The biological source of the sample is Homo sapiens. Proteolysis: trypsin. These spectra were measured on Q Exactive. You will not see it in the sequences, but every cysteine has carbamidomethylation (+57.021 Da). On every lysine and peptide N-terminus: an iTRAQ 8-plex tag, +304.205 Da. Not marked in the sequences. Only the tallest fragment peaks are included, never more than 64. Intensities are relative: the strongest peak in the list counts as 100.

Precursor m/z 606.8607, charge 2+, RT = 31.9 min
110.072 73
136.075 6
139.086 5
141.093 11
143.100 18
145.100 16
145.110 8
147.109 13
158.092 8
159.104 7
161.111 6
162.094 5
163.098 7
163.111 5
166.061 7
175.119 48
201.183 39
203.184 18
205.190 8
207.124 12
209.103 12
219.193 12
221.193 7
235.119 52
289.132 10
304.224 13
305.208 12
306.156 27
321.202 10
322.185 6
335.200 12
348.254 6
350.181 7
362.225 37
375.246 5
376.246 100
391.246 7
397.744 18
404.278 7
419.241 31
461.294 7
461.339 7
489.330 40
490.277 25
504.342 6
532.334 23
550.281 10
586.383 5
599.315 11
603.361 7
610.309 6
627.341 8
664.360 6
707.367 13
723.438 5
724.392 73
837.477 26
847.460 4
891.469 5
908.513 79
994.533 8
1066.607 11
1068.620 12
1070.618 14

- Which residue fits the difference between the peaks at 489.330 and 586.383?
  Spacing 97.053 -> proline (P), residue mass 97.053.

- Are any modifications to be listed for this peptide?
  No modification to report.

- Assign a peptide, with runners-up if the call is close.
  ALPHAIMR
Match confidence: 99%

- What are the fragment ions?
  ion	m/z
y1	175.119
y2	306.156
y3	419.241
y4	490.277
y5	627.341
y6	724.392
y7	837.477
b1	376.246
b2	489.330
b3	586.383
b4	723.438
b4(2+)	362.225
b5(2+)	397.744
y1-17	158.092
y2-17	289.132
y5-17	610.309
y6-17	707.367
a1	348.254
a2	461.339
int. PH-28	207.124
int. HA	209.103
int. PH	235.119
int. HAI	322.185
int. PHAIM	550.281
imm(H)	110.072

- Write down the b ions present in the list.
  b1, b2, b3, b4 and b5.

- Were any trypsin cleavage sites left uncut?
  No.

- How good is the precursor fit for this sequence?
  The deviation from the calculated m/z of 606.8631 is -3.9 ppm.

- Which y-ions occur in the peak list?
  y1, y2, y3, y4, y5, y6 and y7.